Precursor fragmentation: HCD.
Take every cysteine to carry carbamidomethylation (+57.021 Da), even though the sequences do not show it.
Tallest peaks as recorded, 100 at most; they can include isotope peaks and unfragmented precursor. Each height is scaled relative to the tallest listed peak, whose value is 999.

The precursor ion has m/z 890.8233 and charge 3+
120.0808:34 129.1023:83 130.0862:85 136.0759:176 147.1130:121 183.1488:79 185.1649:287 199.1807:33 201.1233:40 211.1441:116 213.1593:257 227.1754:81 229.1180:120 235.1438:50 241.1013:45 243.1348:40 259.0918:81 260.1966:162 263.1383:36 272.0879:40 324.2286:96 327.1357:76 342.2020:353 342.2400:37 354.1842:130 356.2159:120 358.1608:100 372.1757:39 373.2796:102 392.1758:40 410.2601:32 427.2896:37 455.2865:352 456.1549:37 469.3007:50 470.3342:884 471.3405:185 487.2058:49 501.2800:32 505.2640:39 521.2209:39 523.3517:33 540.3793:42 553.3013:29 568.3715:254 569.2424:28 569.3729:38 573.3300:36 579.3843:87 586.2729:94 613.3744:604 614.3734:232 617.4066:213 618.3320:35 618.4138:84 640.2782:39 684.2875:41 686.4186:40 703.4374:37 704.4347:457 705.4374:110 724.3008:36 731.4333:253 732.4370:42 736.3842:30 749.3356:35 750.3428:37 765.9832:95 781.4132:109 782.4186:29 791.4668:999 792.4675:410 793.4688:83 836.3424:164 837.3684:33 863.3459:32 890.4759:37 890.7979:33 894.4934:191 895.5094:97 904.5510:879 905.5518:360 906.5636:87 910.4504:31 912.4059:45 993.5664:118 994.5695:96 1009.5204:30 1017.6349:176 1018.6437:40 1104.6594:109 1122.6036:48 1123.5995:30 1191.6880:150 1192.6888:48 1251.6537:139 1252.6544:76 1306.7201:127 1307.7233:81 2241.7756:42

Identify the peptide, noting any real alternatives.
LVELLYYVEELDSSLISSFPLLK (prob. 0.99)

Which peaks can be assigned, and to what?
y7: 791.4668
y4: 470.3342
y8: 904.5510
y6: 704.4347
y7 isotope: 792.4675
y8 isotope: 905.5518
b3: 342.2020
b4: 455.2865
a2: 185.1649
b2: 213.1593
b5: 568.3715
b6: 731.4333
y5: 617.4066
b7: 894.4934
y4 isotope: 471.3405
y9: 1017.6349
Y immonium: 136.0759
y2: 260.1966
y11: 1191.6880
b10: 1251.6537
y12: 1306.7201
y1: 147.1130
int(VE): 229.1180
int(ELL): 356.2159
b8: 993.5664
int(PL): 211.1441
y6 isotope: 705.4374
y10: 1104.6594
y3: 373.2796
int(VEE): 358.1608
b8 isotope: 994.5695
int(PLL): 324.2286
y1-NH3: 130.0862
y5 isotope: 618.4138
y1-H2O: 129.1023
y7 2nd isotope: 793.4688
int(LL): 227.1754
y12 isotope: 1307.7233
int(EE): 259.0918
int(PL-CO): 183.1488
b10 isotope: 1252.6544
int(YY): 327.1357
int(YV-CO): 235.1438
int(EELD): 487.2058
y11 isotope: 1192.6888
b9: 1122.6036
b6 isotope: 732.4370
a5: 540.3793
y6-H2O: 686.4186
int(SL): 201.1233
y9 isotope: 1018.6437
int(EL): 243.1348
int(EEL): 372.1757
int(YVEE): 521.2209
b5 isotope: 569.3729
a4: 427.2896
a6: 703.4374
int(YV): 263.1383
F immonium: 120.0808
int(LL-CO): 199.1807
b9 isotope: 1123.5995
int(LLYY): 553.3013

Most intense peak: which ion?
The signal at m/z 791.4668 is annotated y7: the last 7 residues (SSFPLLK), charge 1+.